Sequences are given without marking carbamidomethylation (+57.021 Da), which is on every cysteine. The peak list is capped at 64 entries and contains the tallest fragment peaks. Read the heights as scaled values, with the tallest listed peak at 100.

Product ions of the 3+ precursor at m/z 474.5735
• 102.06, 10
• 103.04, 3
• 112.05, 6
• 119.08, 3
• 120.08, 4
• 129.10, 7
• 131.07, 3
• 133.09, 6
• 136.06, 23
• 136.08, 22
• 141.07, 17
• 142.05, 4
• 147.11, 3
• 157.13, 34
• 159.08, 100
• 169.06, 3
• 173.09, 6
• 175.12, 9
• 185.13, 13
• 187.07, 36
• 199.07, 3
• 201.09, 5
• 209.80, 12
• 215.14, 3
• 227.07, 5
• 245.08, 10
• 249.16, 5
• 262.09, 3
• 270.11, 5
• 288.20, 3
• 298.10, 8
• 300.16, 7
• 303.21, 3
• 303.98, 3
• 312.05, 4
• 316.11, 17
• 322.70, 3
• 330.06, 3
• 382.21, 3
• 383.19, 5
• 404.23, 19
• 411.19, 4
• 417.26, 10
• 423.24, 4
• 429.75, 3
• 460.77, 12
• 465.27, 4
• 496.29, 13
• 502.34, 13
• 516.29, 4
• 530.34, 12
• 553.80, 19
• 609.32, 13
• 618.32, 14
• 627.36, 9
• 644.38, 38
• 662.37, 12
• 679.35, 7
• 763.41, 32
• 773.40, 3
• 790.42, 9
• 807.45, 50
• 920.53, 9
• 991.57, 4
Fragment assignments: y1 +K (147.11) | y2 +R (303.21) | y3 +N (417.26) | y4 +L (530.34) | y5 +N (644.38) | y5 2+ (322.70) | y6 +Y (807.45) | y6 2+ (404.23) | y7 +L (920.53) | y7 2+ (460.77) | y8 +A (991.57) | y8 2+ (496.29) | y9 2+ +D (553.80) | y10 2+ +E (618.32) | b2 +DA (187.07) | b3 +E (316.11) | y1-H2O (129.10) | y5-NH3 (627.36) | y6-NH3 (790.42) | y10-H2O 2+ (609.32) | b2-H2O (169.06) | b3-H2O (298.10) | a2 (159.08) | internal AL-CO (157.13) | internal AE-CO (173.09) | internal AL (185.13) | internal AE (201.09) | internal ED-H2O (227.07) | internal ED (245.08) | internal DAL (300.16) | imm(E) (102.06) | imm(Y) (136.08)
Matches:
1. DAEDALYNLNRK, 99%
Mods: none
Monoisotopic mass: 1420.6947 Da
Precursor error: +2.8 ppm
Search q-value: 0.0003
From protein: Serine and arginine-rich splicing factor 12 (Srsf12, A3KG57)
Protein's organism: Mus musculus
Measured neutral mass: 1420.699 Da
Residues the ladder does not order: D1-A2

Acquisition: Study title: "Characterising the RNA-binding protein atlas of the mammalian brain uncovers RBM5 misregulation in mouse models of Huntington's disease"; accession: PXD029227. Sample organism: Mus musculus. Sample conditions: material: brain hemisphere dissociated cells; genotype: wild type (R6/2 littermate); treatment: UV cross-linked (254 nm); extract: oligo(dT) pull-down of RNA-bound peptides; method: Q Exactive HF, C18 nanoLC, DDA. The proteins underwent trypsin digestion. Ion dissociation was performed by HCD.